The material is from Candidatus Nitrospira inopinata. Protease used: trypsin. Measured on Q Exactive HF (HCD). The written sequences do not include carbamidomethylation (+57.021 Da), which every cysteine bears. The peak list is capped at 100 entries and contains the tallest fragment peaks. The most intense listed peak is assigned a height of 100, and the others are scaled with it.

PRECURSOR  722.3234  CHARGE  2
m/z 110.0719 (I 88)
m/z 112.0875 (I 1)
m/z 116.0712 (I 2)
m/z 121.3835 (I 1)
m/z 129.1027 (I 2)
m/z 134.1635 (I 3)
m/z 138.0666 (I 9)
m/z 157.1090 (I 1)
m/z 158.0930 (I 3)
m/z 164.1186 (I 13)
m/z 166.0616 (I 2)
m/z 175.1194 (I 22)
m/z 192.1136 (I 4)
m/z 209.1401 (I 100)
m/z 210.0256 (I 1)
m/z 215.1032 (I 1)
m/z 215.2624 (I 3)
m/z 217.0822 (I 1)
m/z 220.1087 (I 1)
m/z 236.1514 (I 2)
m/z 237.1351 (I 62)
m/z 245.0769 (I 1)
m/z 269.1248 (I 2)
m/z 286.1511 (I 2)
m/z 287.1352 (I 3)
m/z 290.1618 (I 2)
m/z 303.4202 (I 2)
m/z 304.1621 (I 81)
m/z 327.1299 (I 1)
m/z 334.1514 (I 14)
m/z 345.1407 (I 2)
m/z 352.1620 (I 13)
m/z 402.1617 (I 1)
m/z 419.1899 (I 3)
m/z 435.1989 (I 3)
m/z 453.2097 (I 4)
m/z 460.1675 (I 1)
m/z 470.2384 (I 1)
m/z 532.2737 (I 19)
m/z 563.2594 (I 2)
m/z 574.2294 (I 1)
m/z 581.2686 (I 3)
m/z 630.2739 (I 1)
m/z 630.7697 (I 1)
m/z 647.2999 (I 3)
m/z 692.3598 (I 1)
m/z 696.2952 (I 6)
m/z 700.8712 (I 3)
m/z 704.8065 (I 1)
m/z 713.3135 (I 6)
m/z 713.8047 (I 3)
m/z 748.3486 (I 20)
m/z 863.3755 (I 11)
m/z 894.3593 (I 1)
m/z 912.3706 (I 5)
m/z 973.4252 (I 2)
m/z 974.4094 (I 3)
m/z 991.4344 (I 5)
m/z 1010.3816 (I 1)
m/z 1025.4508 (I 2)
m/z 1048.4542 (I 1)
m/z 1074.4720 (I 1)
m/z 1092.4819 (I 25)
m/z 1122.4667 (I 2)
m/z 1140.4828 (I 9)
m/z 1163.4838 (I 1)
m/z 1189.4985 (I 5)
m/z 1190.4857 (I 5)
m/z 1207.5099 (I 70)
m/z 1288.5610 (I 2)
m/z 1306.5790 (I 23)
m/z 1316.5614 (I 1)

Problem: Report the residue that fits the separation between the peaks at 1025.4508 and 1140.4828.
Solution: The spacing of 115.0320 matches aspartate (D), whose residue mass is 115.0269.

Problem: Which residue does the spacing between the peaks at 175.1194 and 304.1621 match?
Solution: Gap: 129.0427 | Match: glutamate (E) | Residue mass: 129.0426

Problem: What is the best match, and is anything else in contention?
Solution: HVDTQDTDLDER
Conf.: firm

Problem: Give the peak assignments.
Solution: a2 (209.14), imm. H (110.07), y2 (304.16), y10 (1207.51), b2 (237.14), y9 (1092.48), y11 (1306.58), y1 (175.12), y6 (748.35), y4 (532.27), b3-H2O (334.15), b3 (352.16), y7 (863.38), b10 (1140.48), b6 (696.30), prec-H2O^2 (713.31), y8 (991.43), y10-NH3 (1190.49), y10-H2O (1189.50), b8 (912.37), b4 (453.21), b5 (581.27), y5 (647.30), b4-H2O (435.20), y8-NH3 (974.41), y2-NH3 (287.14), prec-NH3^2 (713.80), y3 (419.19), y1-NH3 (158.09), y2-H2O (286.15), y11-H2O (1288.56), b9 (1025.45), b5-H2O (563.26), b10-H2O (1122.47), y8-H2O (973.43), internal-DTQ (345.14), internal-VD (215.10), imm. R-NH3 (112.09), internal-DTQD (460.17), y3-NH3 (402.16), internal-DT (217.08), y9-H2O (1074.47), b8-H2O (894.36), y1-H2O (157.11), internal-DE (245.08), internal-DTQ-H2O (327.13), y5-NH3 (630.27)